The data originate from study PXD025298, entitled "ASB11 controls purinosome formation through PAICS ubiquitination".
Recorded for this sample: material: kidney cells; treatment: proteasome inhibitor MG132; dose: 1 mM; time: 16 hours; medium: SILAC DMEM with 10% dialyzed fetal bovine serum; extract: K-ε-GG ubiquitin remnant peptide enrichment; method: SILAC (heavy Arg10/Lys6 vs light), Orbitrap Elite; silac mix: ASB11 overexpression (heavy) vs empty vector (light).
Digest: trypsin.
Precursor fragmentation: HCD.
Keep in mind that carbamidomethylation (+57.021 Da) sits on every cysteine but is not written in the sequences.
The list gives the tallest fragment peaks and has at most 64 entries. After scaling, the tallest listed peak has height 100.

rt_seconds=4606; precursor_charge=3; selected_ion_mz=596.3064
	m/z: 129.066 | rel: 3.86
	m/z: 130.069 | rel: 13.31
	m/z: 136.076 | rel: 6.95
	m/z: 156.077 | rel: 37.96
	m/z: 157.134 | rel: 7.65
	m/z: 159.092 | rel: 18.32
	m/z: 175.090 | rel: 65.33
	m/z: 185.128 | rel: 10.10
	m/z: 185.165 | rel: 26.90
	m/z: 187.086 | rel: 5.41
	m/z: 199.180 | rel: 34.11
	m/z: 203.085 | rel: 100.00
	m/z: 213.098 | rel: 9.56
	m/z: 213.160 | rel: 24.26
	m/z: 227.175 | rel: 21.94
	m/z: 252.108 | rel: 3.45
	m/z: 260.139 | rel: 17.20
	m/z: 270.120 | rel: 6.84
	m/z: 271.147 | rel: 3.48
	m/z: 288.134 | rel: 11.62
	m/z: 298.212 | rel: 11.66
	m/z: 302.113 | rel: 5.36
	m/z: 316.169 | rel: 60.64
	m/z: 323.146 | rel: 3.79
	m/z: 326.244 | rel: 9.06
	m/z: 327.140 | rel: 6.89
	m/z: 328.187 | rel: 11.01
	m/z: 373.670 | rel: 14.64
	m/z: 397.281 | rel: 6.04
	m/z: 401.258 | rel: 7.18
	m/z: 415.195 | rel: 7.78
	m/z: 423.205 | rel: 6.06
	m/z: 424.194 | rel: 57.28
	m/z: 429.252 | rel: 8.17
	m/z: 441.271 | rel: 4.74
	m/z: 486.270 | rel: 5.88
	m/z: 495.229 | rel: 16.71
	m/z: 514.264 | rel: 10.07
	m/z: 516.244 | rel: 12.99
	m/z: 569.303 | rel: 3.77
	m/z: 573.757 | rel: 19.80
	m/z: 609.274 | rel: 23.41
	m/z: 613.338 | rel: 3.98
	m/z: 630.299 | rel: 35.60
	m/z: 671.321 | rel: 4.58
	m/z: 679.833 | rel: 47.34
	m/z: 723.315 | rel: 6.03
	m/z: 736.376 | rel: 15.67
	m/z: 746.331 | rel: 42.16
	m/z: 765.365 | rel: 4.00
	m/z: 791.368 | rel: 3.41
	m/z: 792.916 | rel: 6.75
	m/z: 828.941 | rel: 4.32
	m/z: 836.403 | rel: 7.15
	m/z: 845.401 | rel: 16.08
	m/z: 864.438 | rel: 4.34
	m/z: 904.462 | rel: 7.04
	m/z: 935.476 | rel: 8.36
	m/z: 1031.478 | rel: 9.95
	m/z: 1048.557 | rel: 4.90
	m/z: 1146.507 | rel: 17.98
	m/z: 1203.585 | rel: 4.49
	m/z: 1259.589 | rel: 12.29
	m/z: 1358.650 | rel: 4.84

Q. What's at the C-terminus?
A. It is histidine (H).

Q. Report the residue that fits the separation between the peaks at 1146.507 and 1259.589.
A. Taking the difference yields 113.082, in agreement with leucine or isoleucine (L/I), residue mass 113.084.

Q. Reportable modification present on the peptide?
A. None to report.

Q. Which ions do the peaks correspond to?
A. {"y1+ +H": 156.08, "y2+ +G": 213.10, "y3+ +G": 270.12, "y4+ +G": 327.14, "y5+ +P": 424.19, "y6+ +A": 495.23, "y7+ +N": 609.27, "y8+ +H": 746.33, "y8++": 373.67, "y9+ +V": 845.40, "y9++": 423.21, "y10+ +W": 1031.48, "y10++": 516.24, "y11+ +D": 1146.51, "y11++": 573.76, "y12+ +L": 1259.59, "y12++": 630.30, "y13+ +V": 1358.65, "y13++": 679.83, "y14++ +I": 736.38, "y15++ +L": 792.92, "b2+ +MA": 203.09, "b3+ +L": 316.17, "b4+ +I": 429.25, "y3-H2O+": 252.11, "y13-NH3++": 671.32, "a2+": 175.09, "a4+": 401.26, "int(AL-CO)": 157.13, "int(AL)": 185.13, "int(IV-CO)": 185.17, "int(LI-CO)": 199.18, "int(IV)": 213.16, "int(LI)": 227.18, "int(ALI)": 298.21, "int(DW)": 302.11, "int(HNA)": 323.15, "int(LIV)": 326.24, "int(VLD)": 328.19, "int(ALIV)": 397.28, "int(LDW)": 415.20, "int(IVLD)": 441.27, "int(VLDW)": 514.26, "imm. W": 159.09}

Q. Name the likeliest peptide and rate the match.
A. MALIVLDWVHNAPGGGH, firm, 99%